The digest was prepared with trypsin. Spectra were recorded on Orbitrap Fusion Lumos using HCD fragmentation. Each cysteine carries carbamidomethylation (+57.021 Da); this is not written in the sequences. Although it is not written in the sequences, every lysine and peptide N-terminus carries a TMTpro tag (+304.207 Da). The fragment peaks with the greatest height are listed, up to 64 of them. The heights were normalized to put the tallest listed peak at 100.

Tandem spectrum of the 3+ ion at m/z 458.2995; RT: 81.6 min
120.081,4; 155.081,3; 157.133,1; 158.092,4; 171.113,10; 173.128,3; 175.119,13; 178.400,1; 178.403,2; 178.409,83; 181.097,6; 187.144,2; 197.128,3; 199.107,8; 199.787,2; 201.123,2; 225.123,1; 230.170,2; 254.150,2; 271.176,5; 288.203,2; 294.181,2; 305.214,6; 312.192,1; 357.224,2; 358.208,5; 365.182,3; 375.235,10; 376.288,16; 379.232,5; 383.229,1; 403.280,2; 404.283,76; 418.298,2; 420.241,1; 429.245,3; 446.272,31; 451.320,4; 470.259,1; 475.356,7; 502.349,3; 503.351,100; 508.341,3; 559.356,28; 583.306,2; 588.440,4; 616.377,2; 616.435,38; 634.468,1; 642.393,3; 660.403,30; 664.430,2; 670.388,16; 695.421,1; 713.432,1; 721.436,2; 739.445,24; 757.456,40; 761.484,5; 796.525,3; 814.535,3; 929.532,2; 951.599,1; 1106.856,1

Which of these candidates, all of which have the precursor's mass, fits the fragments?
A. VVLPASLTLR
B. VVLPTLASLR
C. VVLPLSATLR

Option B, VVLPTLASLR.

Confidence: secure
Interpreted peaks: {"158.092": "y1-17", "171.113": "internal PT-28", "173.128": "internal SL-28", "175.119": "y1", "181.097": "internal PT-18", "199.107": "internal PT", "201.123": "internal SL", "271.176": "y2-17", "288.203": "y2", "294.181": "internal LPT-18", "305.214": "tag ion", "312.192": "internal LPT", "357.224": "y3-18", "358.208": "y3-17", "375.235": "y3", "376.288": "a1", "379.232": "y7^2", "383.229": "internal PTLA", "404.283": "b1", "429.245": "y4-17", "446.272": "y4", "470.259": "internal PTLAS", "475.356": "a2", "503.351": "b2", "559.356": "y5", "588.440": "a3", "616.435": "b3", "642.393": "y6-18", "660.403": "y6", "739.445": "y7-18", "757.456": "y7", "796.525": "b5-18", "814.535": "b5", "951.599": "y9-18"}